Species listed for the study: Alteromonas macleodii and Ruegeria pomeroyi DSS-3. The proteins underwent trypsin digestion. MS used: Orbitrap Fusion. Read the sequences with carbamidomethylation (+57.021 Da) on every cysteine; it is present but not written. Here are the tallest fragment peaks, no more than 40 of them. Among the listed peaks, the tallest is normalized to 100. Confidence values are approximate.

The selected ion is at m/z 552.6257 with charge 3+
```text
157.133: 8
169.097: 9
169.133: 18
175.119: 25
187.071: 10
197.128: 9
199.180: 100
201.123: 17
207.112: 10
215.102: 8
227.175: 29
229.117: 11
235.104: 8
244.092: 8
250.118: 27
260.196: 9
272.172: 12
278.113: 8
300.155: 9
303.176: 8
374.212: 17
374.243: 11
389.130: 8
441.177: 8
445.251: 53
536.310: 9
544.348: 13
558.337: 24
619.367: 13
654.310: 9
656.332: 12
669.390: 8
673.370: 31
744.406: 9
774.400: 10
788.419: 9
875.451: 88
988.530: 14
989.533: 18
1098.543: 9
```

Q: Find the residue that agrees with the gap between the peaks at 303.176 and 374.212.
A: Here the gap is 71.036, a match for alanine (A) with its residue mass of 71.037.

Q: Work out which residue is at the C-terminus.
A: R, that is, arginine.

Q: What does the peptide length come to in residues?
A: A total of 17 residues.

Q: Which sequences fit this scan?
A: GKLAALDAGDADLAAQR
Assignment confidence: confident, 99%

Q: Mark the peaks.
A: 175.119 [y1+], 303.176 [y2+], 374.212 [y3+], 445.251 [y4+], 558.337 [y5+], 673.370 [y6+], 744.406 [y7+], 669.390 [b7+], 1098.543 [b12+], 656.332 [y6-NH3+], 169.097 [b2-NH3+], 244.092 [int DAG], 300.155 [int ALD]
Likely interfering peptide: ILSDEGINIK (2+, m/z 551.31): 227.175 [b2+], 260.196 [y2+], 544.348 [y5+], 788.419 [y7+], 875.451 [y8+], 988.530 [y9+]